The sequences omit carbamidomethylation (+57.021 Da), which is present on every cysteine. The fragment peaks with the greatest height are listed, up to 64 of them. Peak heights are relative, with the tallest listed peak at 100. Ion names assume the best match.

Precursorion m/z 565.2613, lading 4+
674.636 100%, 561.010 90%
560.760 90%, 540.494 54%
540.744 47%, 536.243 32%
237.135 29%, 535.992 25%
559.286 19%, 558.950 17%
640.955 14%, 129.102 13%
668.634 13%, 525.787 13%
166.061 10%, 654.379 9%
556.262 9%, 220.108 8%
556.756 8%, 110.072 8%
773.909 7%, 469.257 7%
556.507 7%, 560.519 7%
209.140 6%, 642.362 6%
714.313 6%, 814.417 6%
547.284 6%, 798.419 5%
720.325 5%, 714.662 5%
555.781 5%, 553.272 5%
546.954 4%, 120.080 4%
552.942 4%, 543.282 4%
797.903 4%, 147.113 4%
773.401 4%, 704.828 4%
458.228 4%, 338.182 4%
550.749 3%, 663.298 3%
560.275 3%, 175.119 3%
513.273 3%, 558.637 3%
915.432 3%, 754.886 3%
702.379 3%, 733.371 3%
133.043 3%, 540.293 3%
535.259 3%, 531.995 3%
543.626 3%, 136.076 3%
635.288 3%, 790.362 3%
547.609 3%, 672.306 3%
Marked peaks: 110.072 imm(H), 120.080 imm(F), 133.043 imm(C(cam)), 136.076 imm(Y), 175.119 y1, 209.140 a2, 237.135 b2, 338.182 b3, 458.228 y7^2+, 469.257 y3, 535.259 b9^2+, 540.494 y17^4+, 540.744 y17^4+ 13C, 560.760 precursor-H2O^4+, 561.010 precursor-NH3^4+, 640.955 y15^3+, 654.379 y5, 663.298 b11-H2O^2+, 674.636 y16^3+, 714.313 b12-NH3^2+, 720.325 y17^3+
Top hit: VHTGERPYECNTCGKFFR
Confidence: very high, 99%
Next best: none
Modifications: only the fixed ones; Monoisotopic mass: 2257.0157 Da; Precursor mass error: +0.2 ppm; Explained intensity: 63%; Bonds covered: 8 of 17; Observed mass: 2257.016 Da

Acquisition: Sample details: run type: standard. Fragmentation = HCD. Source: synthetic peptides.